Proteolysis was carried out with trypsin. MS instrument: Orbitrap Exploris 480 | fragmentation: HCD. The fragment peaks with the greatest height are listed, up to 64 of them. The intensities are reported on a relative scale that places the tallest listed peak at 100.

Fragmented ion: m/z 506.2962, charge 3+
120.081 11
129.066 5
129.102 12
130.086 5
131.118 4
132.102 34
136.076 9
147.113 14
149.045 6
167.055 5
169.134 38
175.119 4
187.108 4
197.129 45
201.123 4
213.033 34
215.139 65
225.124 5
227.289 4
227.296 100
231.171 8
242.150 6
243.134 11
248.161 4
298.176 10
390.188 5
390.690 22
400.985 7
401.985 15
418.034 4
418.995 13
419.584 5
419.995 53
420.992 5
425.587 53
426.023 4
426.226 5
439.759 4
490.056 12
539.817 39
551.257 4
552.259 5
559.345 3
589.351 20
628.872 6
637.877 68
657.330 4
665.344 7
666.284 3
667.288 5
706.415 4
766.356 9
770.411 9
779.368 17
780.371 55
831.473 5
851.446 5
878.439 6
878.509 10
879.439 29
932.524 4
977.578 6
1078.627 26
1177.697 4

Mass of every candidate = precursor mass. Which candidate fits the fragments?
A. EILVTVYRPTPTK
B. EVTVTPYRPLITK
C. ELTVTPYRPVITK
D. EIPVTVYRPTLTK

D; EIPVTVYRPTLTK. b and y ions with a match: 4 for A, 2 for B, 4 for C and 12 for D.

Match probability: 99%
Fragment ions: 129.10 (y(1)-H2O+), 130.09 (y(1)-NH3+), 136.08 (imm Y), 147.11 (y(1)+), 215.14 (a(2)+), 225.12 (b(2)-H2O+), 243.13 (b(2)+), 248.16 (y(2)+), 298.18 (int(PVT)), 425.59 (y(11)+++), 439.76 (y(7)++), 539.82 (y(9)++), 559.35 (y(5)+), 589.35 (y(10)++), 628.87 (y(11)-H2O++), 637.88 (y(11)++), 878.51 (y(7)+), 977.58 (y(8)+), 1078.63 (y(9)+), 1177.70 (y(10)+)